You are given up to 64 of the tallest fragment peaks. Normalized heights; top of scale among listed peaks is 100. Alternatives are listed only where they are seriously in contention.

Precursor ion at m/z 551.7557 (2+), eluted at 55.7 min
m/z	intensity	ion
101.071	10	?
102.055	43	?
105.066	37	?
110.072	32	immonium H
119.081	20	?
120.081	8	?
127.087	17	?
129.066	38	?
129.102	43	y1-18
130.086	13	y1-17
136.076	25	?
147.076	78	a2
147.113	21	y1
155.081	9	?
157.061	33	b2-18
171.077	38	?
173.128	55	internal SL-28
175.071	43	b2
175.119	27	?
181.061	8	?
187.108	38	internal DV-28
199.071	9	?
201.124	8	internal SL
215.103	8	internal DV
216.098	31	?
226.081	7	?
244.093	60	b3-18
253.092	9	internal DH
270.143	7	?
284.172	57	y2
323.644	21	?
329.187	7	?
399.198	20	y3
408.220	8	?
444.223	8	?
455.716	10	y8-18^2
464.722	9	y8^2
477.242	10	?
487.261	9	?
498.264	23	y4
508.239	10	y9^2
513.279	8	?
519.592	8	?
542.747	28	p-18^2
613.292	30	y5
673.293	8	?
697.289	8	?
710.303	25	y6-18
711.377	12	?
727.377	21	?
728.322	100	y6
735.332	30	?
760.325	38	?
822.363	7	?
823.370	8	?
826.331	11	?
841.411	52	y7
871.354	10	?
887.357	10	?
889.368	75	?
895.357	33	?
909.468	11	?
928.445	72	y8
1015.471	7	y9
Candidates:
1) SSSLDDVDHK, probability 0.99
Precursor error: +2.7 ppm
Matched intensity: 56%
Bonds covered: 9 of 9
From protein: Stromal interaction molecule 1 (STIM1, Q13586)
Protein positions: 399-408
Protein's organism: Homo sapiens
Neutral mass: 1101.497 Da

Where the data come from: The sample was obtained from Homo sapiens. Sample details: fraction: 10. Fragmented by HCD.